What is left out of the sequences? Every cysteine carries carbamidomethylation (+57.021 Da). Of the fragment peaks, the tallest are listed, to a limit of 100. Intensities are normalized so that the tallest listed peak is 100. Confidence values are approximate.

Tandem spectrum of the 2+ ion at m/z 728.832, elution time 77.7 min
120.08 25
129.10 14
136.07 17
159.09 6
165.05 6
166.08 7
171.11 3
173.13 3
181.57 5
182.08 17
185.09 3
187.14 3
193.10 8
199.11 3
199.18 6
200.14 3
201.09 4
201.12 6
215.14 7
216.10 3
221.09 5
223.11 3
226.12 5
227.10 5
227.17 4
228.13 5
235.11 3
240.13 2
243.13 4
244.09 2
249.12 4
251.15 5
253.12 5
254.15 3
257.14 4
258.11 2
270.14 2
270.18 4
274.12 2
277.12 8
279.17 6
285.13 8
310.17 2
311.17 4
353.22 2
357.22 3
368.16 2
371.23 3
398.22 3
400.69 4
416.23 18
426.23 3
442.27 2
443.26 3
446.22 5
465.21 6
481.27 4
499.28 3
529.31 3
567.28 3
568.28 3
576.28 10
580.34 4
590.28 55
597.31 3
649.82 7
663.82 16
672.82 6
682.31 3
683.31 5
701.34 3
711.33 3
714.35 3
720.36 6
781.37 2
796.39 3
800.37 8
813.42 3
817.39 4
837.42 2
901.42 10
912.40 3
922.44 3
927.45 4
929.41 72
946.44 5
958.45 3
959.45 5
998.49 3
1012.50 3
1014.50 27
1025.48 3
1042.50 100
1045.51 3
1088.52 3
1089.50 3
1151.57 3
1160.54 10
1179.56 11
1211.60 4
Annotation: {"166.08": "y1", "201.12": "b2", "817.39": "b7", "946.44": "b8", "1045.51": "b9", "1160.54": "b10", "800.37": "b7-NH3", "400.69": "b7-NH3^2", "929.41": "b8-NH3", "465.21": "b8-NH3^2", "173.13": "a2", "120.08": "F immonium"}
Candidates, best first:
- SLRNVSCEVDMF, probability 98%
Elemental formula: C60H97N17O21S2; Matched intensity: 21%; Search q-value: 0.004; Source protein: Polyribonucleotide nucleotidyltransferase 1, mitochondrial (PNPT1, Q8TCS8); Location: 366-377; Measured neutral mass: 1455.649 Da; Termini: one end was not made by the enzyme

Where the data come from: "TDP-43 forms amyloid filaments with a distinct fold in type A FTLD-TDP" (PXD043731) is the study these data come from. This one is from Homo sapiens. enzyme=chymotrypsin. Fragmentation was carried out by HCD, with Orbitrap Eclipse as the instrument.